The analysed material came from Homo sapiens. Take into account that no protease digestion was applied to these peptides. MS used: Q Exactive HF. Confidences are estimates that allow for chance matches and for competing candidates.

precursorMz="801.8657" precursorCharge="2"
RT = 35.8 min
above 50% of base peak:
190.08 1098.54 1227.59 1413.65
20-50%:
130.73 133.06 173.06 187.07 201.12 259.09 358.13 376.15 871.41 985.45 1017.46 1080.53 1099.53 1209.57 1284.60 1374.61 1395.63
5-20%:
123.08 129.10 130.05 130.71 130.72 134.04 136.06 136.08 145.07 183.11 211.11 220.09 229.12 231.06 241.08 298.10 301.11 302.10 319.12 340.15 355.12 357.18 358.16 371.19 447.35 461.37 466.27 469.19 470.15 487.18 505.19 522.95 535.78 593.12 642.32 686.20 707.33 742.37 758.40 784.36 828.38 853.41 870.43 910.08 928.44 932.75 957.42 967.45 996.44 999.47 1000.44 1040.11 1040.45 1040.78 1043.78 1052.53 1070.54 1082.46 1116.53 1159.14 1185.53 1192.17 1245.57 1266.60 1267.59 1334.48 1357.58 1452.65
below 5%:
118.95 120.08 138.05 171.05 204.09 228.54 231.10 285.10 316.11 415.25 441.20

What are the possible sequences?
1. EVEEVREGGIEGEGN, 99%

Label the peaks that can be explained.
mz,ion
1227.59,b11
190.08,y2
1413.65,b13
1098.54,b10
201.12,a2
173.06,y2-NH3
1209.57,b11-H2O
1017.46,y10
133.06,y1
1374.61,y13
985.45,b9
1080.53,b10-H2O
358.13,y4-H2O
1395.63,b13-H2O
376.15,y4
187.07,int EG
1284.60,b12
871.41,b7
259.09,int EE
229.12,b2
742.37,b6
302.10,y3-NH3
1452.65,b14-H2O
1070.54,a10
967.45,b9-H2O
211.11,b2-H2O
487.18,y5-H2O
505.19,y5
928.44,b8
1245.57,y12
1000.44,y10-NH3
298.10,int EGE-H2O
1116.53,y11
1267.59,b12-H2O iso1
301.11,y3-H2O
1357.58,y13-NH3
340.15,b3-H2O
358.16,b3
1266.60,b12-H2O
319.12,y3
707.33,b13²⁺
469.19,b4-H2O
241.08,int EE-H2O
853.41,b7-H2O
357.18,int EGGI
316.11,int EGE
231.10,int EE-CO

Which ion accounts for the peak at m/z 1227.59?
Peak at m/z 1227.59, assigned b11: the first 11 residues (EVEEVREGGIE), charge 1+.

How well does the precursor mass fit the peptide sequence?
The calculated value is m/z 801.8657, and the resulting error is 0.0 ppm.

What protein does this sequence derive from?
DBIRD complex subunit ZNF326 (ZNF326, Q5BKZ1), residues 520 to 534.